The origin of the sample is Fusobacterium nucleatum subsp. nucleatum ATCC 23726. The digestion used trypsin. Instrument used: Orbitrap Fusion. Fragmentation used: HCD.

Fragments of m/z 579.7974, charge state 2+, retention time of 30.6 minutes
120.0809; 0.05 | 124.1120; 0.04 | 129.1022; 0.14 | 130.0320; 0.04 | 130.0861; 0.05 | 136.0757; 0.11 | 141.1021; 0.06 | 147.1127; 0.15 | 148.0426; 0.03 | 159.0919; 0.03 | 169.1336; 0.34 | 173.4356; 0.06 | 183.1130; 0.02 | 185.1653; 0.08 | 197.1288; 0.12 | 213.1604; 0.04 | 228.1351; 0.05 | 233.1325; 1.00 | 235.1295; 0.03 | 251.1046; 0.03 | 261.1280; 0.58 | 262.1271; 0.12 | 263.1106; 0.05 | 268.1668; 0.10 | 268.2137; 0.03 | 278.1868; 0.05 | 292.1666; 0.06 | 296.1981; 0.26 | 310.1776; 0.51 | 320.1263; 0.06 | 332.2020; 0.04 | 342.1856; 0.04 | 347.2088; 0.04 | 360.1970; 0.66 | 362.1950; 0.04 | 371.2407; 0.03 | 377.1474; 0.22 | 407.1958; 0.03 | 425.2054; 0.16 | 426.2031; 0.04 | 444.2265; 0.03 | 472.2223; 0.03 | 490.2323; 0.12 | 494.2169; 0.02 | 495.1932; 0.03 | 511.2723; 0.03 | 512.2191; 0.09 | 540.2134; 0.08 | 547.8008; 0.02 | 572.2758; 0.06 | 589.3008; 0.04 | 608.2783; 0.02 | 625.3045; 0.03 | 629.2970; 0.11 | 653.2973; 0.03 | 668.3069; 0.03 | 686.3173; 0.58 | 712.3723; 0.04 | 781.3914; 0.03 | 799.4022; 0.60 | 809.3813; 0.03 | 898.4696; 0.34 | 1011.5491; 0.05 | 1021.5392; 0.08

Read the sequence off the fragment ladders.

Since the precursor at m/z 579.7974 has charge 2+, its neutral mass is 1157.580 Da.

We read the y series from the C-terminus, starting from water plus a proton (19.018):
y1 147.1127: +128.0949 = K
y2 310.1776: +163.0649 = Y
y3 425.2054: +115.0278 = D
y4 572.2758: +147.0704 = F
y5 629.2970: +57.0212 = G
y6 686.3173: +57.0203 = G
y7 799.4022: +113.0849 = L/I
y8 898.4696: +99.0674 = V
y9 1011.5491: +113.0795 = L/I
Remaining mass between the last y ion and MH+: 147.04 = M(+15.99)

With a proton (1.007) as the starting point, the b ladder from the N-terminus reads:
b2 261.1280: +260.1207 = a gap, perhaps L/I + M(+15.99), or P + Y
b3 360.1970: +99.0690 = V

Calculated mass 1157.579 Da; matched peptide M[Oxidation]LVIGGFDYK. These steps cannot tell L from I.

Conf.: high
Assigned peaks: imm. F 120.08; y1-H2O 129.10; y1-NH3 130.09; imm. Y 136.08; y1 147.11; int. LV-CO 185.17; b2-CH4SO 197.13; int. LV 213.16; int. IGG 228.14; a2 233.13; b2 261.13; y2-H2O 292.17; b3-CH4SO 296.20; y2 310.18; int. GFD 320.13; a3 332.20; b3-H2O 342.19; b3 360.20; int. GGFD 377.15; y3-H2O 407.20; y3 425.21; precursor-CH4SO 2+ 547.80; y4 572.28; y5 629.30; y6-H2O 668.31; y6 686.32; y7-H2O 781.39; y7 799.40; y8 898.47; y9 1011.55